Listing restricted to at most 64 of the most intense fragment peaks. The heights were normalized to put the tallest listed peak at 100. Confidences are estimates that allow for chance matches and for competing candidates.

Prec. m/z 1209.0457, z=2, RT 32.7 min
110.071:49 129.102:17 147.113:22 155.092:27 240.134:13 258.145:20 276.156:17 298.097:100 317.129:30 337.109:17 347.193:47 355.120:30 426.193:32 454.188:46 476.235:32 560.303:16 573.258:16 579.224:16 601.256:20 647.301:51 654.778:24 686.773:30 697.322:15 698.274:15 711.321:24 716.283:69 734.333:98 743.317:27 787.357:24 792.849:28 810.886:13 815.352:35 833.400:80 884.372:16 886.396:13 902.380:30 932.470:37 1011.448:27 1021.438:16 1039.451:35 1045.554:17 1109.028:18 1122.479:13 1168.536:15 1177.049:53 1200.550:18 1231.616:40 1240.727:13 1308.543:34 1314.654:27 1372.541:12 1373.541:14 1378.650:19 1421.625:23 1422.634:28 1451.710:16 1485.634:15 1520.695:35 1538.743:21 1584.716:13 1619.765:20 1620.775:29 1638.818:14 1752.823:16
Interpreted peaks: 147.113 y1 +K; 276.156 y2 +E; 347.193 y3 +A; 476.235 y4 +E; 647.301 y6 +GN; 734.333 y7 +S; 833.400 y8 +V; 932.470 y9 +V; 1045.554 y10 +I; 1231.616 y12 +GE; 1378.650 y13 +M[Oxidation]; 298.097 b2 +HC[Carbamidomethyl]; 355.120 b3 +G; 454.188 b4 +V; 601.256 b5 +F; 716.283 b6 +D; 815.352 b7 +V; 902.380 b8 +S; 1039.451 b9 +H; 1372.541 b12 +M[Oxidation]GE; 686.773 b12²⁺; 1485.634 b13 +I; 743.317 b13²⁺; 792.849 b14²⁺ +V; 129.102 y1-H2O; 258.145 y2-H2O; 573.258 y5-NH3; 1314.654 y13-CH4SO; 1451.710 y14-CH4SO; 1538.743 y15-CH4SO; 337.109 b3-H2O; 698.274 b6-H2O; 884.372 b8-H2O; 1021.438 b9-H2O; 1122.479 b10-CH4SO; 1308.543 b12-CH4SO; 1421.625 b13-CH4SO; 1520.695 b14-CH4SO; 1619.765 b15-CH4SO; 426.193 a4; 787.357 a7; 1011.448 a9; 1177.049 precursor-CH4SO²⁺; 317.129 internal-C[Carbamidomethyl]GV; 110.071 immonium H; 1373.541 b12 M+1; 1422.634 b13-CH4SO M+1; 1620.775 b15-CH4SO M+1
Candidates:
1. HC[Carbamidomethyl]GVFDVSHM[Oxidation]GEIVVSGNEAEK (99%)
Mods: carbamidomethylation on C2 and oxidation on M10 | Chemical formula: C101H157N29O36S2 | Theoretical neutral mass: 2416.0787 Da | Error: -0.8 ppm | Bonds covered: 18 of 21 | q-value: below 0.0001 | From protein: Aminomethyltransferase (gcvT, A0A246ET92) | Location: 44-65

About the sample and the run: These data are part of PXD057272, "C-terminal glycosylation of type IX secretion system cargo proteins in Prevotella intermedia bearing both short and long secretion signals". This sample is of Prevotella intermedia ATCC 25611 = DSM 20706 origin. The sample: strain: ATCC 25611; medium: brain-heart infusion and tryptic soy broth with hemin, vitamin K and cysteine; time: 24 h growth. Protease: trypsin. Spectra were acquired on Orbitrap Fusion Lumos.